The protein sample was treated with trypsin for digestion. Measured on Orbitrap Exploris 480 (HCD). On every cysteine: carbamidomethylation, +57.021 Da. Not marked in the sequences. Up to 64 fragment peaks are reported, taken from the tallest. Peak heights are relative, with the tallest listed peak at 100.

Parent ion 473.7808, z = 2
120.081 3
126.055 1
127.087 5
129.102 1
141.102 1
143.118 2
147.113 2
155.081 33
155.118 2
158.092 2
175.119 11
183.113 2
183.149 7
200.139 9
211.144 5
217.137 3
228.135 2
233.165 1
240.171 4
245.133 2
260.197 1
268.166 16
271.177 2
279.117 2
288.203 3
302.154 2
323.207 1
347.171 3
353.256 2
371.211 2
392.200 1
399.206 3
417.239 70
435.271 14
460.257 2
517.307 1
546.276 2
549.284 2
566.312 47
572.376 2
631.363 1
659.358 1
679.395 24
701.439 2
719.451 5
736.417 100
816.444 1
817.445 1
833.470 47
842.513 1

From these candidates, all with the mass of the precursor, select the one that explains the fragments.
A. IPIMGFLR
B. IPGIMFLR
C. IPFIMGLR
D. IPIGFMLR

B, that is, IPGIMFLR. b and y ions matched to peaks: 8 for A, 11 for B, 7 for C and 8 for D.

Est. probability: 0.99
Peak labels: F immonium at 120.081, internal PG-28 at 127.087, internal PG at 155.081, y1-17 at 158.092, y1 at 175.119, a2 at 183.149, b2 at 211.144, internal IM-28 at 217.137, a3 at 240.171, internal IM at 245.133, b3 at 268.166, y2-17 at 271.177, internal MF at 279.117, y2 at 288.203, internal GIM at 302.154, internal IMF at 392.200, internal PGIM at 399.206, y7^2+ at 417.239, y3 at 435.271, internal PGIMF at 546.276, y4-17 at 549.284, y4 at 566.312, a6 at 631.363, b6 at 659.358, y5 at 679.395, y6 at 736.417, y7-17 at 816.444, y7 at 833.470